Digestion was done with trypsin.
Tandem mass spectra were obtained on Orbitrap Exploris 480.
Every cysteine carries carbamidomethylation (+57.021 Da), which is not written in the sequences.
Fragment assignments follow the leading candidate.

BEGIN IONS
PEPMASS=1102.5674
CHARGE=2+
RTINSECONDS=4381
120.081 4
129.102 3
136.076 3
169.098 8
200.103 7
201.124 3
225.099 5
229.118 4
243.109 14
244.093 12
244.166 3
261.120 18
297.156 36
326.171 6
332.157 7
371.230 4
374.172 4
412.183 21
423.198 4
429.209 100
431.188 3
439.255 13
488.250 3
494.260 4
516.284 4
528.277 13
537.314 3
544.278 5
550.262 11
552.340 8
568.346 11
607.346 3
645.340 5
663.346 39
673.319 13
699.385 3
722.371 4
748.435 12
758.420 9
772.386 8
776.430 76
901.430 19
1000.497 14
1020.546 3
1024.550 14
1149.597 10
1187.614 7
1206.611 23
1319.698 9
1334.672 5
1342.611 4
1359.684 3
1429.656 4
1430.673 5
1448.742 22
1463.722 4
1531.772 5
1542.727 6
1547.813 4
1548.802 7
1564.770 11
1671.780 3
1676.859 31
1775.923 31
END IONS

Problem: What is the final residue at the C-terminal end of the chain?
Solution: N = asparagine.

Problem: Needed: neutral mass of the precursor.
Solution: Multiplying (m/z − 1.00728) by 2 gives a neutral mass of 2203.120 Da.

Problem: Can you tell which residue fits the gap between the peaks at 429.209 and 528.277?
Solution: The distance between the peaks is 99.068, which fits the residue mass of valine (V), 99.068.

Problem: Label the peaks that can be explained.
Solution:
| m/z | ion |
|---|---|
| 120.081 | F immonium |
| 169.098 | int. PA |
| 200.103 | int. AQ |
| 201.124 | int. VE-CO |
| 225.099 | b2 |
| 229.118 | int. VE |
| 243.109 | y2-H2O |
| 244.093 | y2-NH3 |
| 261.120 | y2 |
| 297.156 | int. PAQ |
| 326.171 | int. PVE |
| 332.157 | y3 |
| 374.172 | int. PFE |
| 412.183 | y4-NH3 |
| 429.209 | y4 |
| 439.255 | int. PVEL |
| 528.277 | y5 |
| 544.278 | int. PFEGI |
| 550.262 | b5 |
| 552.340 | int. PVELI |
| 645.340 | b6-H2O |
| 663.346 | b6 |
| 673.319 | int. PFEGIE |
| 748.435 | a7 |
| 758.420 | b7-H2O |
| 776.430 | b7 |
| 1020.546 | b9 |
| 1149.597 | b10 |
| 1206.611 | b11 |
| 1319.698 | b12 |
| 1448.742 | b13 |
| 1547.813 | b14 |
| 1676.859 | b15 |
| 1775.923 | b16 |

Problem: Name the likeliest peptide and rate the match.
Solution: SHPVELIPFEGIEVEVPAQN
Estimated confidence: secure

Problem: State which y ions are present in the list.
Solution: y2, y3, y4 and y5.

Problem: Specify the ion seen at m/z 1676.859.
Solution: The ion at m/z 1676.859 is b15, corresponding to the first 15 residues (SHPVELIPFEGIEVE), charge 1+.